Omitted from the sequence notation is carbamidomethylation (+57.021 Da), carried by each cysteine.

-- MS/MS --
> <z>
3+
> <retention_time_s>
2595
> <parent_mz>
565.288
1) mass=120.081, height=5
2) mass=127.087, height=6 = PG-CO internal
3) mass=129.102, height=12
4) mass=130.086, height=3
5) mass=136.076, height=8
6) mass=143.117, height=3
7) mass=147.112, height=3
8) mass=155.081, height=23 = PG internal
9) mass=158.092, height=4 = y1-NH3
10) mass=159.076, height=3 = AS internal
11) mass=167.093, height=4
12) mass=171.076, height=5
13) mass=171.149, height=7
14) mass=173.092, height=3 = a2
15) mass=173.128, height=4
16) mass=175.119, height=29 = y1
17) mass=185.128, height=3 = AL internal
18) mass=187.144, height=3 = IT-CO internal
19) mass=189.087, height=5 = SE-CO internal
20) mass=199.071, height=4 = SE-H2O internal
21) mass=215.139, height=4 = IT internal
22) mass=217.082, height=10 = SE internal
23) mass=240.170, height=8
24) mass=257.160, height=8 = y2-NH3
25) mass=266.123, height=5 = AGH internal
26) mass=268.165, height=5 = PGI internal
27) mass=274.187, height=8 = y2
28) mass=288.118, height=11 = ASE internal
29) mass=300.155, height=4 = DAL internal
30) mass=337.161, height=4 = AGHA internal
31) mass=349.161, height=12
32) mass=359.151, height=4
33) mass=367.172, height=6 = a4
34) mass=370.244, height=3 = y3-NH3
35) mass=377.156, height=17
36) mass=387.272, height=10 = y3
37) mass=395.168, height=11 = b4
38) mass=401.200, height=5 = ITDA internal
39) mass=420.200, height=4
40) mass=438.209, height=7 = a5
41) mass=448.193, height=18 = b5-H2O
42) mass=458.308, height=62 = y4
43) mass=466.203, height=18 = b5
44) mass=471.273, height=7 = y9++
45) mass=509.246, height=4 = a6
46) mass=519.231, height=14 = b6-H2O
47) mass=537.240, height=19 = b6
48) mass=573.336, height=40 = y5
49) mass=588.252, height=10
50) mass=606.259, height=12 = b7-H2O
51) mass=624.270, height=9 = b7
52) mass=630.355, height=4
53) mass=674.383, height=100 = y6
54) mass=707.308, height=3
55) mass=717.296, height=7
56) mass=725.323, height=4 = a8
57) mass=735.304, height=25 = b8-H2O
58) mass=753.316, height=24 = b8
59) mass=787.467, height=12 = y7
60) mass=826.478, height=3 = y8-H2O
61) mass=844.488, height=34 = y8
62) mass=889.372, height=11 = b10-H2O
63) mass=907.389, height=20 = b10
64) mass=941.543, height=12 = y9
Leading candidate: EAGHAASEPGITDALVR [0.99]
Matched intensity: 84% | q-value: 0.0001

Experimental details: The peptides result from digestion with trypsin. Acquired on Q Exactive with HCD.